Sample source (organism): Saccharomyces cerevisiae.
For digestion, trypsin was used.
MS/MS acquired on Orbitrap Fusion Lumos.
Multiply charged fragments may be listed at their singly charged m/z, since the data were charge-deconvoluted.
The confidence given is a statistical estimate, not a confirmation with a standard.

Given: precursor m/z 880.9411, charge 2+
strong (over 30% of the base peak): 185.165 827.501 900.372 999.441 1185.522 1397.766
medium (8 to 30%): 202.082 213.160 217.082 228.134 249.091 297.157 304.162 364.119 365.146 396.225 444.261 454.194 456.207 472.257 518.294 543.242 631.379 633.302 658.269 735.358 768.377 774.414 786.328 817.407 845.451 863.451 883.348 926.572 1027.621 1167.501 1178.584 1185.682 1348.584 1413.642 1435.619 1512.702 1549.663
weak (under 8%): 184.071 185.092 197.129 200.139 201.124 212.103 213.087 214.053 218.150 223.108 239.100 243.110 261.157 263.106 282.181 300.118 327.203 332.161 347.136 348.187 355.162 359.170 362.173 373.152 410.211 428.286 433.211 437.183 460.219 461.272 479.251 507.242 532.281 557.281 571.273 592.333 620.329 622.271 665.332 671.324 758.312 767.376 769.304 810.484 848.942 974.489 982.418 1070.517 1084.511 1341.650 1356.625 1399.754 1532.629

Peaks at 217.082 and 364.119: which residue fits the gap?
A gap of 147.037 fits methionine (M) with oxidation, residue mass 147.035.

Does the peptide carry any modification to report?
Yes. To be listed: oxidation on M3.

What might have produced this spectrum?
* SEM[Oxidation]PDSATVPVLGLSNK (0.99)

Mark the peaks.
y2 (261.157); y3 (348.187); y4 (461.272); y5 (518.294); y6 (631.379); y8 (827.501); y9 (926.572); y10 (1027.621); y12 (1185.682); y14 (1397.766); b2 (217.082); b3 (364.119); b3-CH4SO (300.118); parent-CH4SO(2+) (848.942)

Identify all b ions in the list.
b2 and b3.

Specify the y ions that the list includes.
y2, y3, y4, y5, y6, y8, y9, y10, y12 and y14.